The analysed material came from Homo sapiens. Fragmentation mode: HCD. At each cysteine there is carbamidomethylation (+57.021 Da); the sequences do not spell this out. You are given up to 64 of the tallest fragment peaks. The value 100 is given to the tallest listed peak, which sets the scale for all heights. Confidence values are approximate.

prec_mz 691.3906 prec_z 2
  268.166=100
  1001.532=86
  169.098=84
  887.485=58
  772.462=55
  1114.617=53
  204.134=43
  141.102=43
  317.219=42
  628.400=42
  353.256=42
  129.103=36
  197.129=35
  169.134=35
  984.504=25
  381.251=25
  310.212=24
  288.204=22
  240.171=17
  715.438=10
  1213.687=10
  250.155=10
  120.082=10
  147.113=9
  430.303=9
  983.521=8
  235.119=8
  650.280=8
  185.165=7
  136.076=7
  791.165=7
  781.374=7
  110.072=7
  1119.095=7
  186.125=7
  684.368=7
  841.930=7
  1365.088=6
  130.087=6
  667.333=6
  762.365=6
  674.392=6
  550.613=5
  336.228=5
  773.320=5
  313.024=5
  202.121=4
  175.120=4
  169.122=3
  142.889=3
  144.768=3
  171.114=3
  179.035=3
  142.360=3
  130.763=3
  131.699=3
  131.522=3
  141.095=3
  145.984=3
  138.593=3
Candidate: APVINN(+0.98)GSPTILGK
Confidence in the match: almost certain
Calculated monoisotopic mass: 1380.7613 Da | Mass error: +3.9 ppm | Species: Homo sapiens | Observed mass: 1380.767 Da
Labelled peaks: b3 at 268.17, y10 at 1001.53, b2 at 169.10, y9 at 887.49, y8 at 772.46, y11 at 1114.62, y2 at 204.13, a2 at 141.10, y3 at 317.22, y6 at 628.40, a4 at 353.26, y1-H2O at 129.10, int(PV) at 197.13, int(PV-CO) at 169.13, y10-NH3 at 984.50, b4 at 381.25, int(PVI) at 310.21, a3 at 240.17, y7 at 715.44, y12 at 1213.69, b3-H2O at 250.16, y1 at 147.11, y4 at 430.30, y10-H2O at 983.52, y2-H2O at 186.13, y1-NH3 at 130.09, int(LG) at 171.11